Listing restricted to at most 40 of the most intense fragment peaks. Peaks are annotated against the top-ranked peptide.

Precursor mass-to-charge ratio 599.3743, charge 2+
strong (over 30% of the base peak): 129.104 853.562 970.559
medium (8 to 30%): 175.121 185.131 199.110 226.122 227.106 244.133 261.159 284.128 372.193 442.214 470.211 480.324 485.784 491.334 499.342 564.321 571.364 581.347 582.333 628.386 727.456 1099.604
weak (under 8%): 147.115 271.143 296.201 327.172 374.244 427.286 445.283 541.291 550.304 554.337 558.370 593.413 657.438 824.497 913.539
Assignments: [(147.115, "y1"), (261.159, "y2"), (374.244, "y3"), (445.283, "y4"), (558.370, "y5"), (657.438, "y6"), (853.562, "y8"), (427.286, "y8^2"), (491.334, "y9^2"), (824.497, "b8"), (129.104, "y1-18"), (244.133, "y2-17"), (327.172, "b3-18"), (296.201, "internal PVV"), (480.324, "internal PVVLA"), (593.413, "internal PVVLAI")]
Putative IDs:
* TDKPVVLAINK - 99%
Error: +17.7 ppm
Explained intensity: 43%
Backbone bonds with an ion: 8 of 10
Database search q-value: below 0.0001
Observed mass: 1196.734 Da

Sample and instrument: Sample details: material: bacterial cells; medium: meat simulation medium; time: exponential growth phase. Cleaved with trypsin. For these measurements the instrument was Q Exactive HF-X and fragmentation was done by HCD.